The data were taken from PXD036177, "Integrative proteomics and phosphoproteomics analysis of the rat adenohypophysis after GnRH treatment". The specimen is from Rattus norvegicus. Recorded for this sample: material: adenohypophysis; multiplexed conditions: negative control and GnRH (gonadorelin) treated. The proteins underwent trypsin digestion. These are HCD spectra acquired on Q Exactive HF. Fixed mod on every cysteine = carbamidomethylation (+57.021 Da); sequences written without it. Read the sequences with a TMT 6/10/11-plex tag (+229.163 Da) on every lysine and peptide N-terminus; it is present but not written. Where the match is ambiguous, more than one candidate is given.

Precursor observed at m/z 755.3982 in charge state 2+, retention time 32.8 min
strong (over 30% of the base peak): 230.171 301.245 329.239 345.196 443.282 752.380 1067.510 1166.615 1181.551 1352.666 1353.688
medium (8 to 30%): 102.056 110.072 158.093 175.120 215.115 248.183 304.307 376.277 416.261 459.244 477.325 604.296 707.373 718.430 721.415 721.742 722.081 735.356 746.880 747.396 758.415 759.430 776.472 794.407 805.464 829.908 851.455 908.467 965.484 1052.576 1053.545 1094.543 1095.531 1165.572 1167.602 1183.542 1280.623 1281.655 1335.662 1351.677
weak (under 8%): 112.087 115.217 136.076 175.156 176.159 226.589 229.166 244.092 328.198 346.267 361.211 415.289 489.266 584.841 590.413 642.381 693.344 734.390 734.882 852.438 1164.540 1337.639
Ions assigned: 102.056 -> immonium E; 112.087 -> immonium R-NH3; 158.093 -> y1-NH3; 175.120 -> y1; 215.115 -> y2-NH3; 230.171 -> whole tag; 244.092 -> int. GGE; 301.245 -> a1; 328.198 -> y3-NH3; 329.239 -> b1; 415.289 -> a2; 416.261 -> y4; 443.282 -> b2; 735.356 -> b5-NH3; 746.880 -> precursor-NH3++; 752.380 -> b5; 758.415 -> y8; 851.455 -> b6; 908.467 -> b7; 965.484 -> b8; 1067.510 -> y11; 1094.543 -> b9; 1164.540 -> y12-NH3; 1165.572 -> b10; 1181.551 -> y12; 1335.662 -> b12
Assignment: VNPD(-18.01)DVGGEALGR - 0.45 or VNPDD(-18.01)VGGEALGR - 0.45
Precursor neutral mass: 1508.782 Da